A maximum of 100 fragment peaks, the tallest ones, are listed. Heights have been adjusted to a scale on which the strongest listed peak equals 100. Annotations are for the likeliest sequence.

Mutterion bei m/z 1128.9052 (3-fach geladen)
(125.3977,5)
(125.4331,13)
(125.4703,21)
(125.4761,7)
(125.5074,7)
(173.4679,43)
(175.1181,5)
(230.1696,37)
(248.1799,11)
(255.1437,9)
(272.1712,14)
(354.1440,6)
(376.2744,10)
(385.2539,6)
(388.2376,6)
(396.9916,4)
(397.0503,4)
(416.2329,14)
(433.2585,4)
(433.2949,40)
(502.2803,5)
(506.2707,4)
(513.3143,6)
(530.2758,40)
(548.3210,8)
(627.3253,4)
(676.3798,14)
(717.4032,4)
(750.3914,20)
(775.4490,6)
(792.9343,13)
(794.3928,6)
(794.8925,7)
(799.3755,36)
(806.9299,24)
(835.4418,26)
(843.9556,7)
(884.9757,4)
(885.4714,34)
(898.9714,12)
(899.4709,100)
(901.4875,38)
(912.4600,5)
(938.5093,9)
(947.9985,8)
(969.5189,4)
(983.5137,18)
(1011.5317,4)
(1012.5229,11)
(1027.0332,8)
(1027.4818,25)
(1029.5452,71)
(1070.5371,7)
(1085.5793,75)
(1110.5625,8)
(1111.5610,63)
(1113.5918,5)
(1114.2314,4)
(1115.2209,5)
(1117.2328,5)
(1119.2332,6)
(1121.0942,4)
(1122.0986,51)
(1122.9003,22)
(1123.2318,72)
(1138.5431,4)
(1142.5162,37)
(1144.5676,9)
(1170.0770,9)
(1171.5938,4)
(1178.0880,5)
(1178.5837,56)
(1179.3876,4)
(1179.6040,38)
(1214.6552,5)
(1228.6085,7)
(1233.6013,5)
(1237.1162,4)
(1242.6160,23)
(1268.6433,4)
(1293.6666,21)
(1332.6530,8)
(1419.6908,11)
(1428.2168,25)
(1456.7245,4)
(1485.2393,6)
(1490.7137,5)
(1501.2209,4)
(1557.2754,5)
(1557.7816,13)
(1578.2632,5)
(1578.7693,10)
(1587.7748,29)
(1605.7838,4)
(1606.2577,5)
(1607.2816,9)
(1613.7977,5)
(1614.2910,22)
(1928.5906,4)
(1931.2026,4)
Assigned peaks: 175.1181 y1; 230.1696 intact tag; 255.1437 y2-NH3; 272.1712 y2; 385.2539 y3; 388.2376 a2; 416.2329 b2; 502.2803 a3; 506.2707 y10-H2O^2; 513.3143 y5; 530.2758 b3; 627.3253 b4; 717.4032 y7; 750.3914 b10^2; 794.3928 y16^2; 794.8925 y16^2 M+1; 799.3755 b6; 806.9299 b11^2; 835.4418 b12^2; 899.4709 b13^2; 901.4875 y9; 912.4600 b7; 947.9985 b14^2; 983.5137 b15^2; 1011.5317 y10-H2O; 1012.5229 y10-NH3; 1027.0332 b16^2; 1027.4818 b8; 1029.5452 y10; 1070.5371 b17^2; 1113.5918 y20-NH3^2; 1122.0986 y20^2; 1122.9003 p-H2O^3; 1123.2318 p-NH3^3; 1142.5162 b9; 1144.5676 y11; 1170.0770 b19-NH3^2; 1178.5837 b19^2; 1179.6040 y21^2; 1233.6013 b20-H2O^2; 1237.1162 y22^2; 1242.6160 b20^2; 1293.6666 y23^2; 1332.6530 y13; 1419.6908 y14; 1428.2168 y26^2; 1485.2393 y27^2; 1490.7137 y15; 1557.2754 b27^2; 1557.7816 b27^2 M+1; 1587.7748 y16; 1605.7838 b28^2
Proposed sequence: [+229.1629]-GENPGDLDDK[+229.1629]LGQPASSTDQPSGFGALPR
Assignment confidence: confident, 99%
PTMs: a TMT 6/10/11-plex tag on the N-terminus and a TMT 6/10/11-plex tag on K10
Elemental formula: C139[13C]8H232N38[15N]2O51
Bonds covered: 23 of 28
Source protein: GYF domain-containing protein (CTHT_0064880, G0SG34)
Residues: 476-504
Species: Chaetomium thermophilum
Precursor neutral mass: 3383.694 Da
Order not fixed by the main ion series: G1-E2, G5-D6, P21-S22, G23-F24, G25-A26

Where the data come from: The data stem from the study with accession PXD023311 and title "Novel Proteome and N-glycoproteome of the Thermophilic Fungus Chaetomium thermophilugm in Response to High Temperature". Origin (species): Thermochaetoides thermophila. Sample conditions: strain: CGMCC 3.17990; material: mycelium; medium: CCM medium; time: 3 days growth; temperature: 30, 50 and 55 °C mixed in one TMT set; fraction: 10. Digested with trypsin. Data were collected with HCD fragmentation on Q Exactive Plus.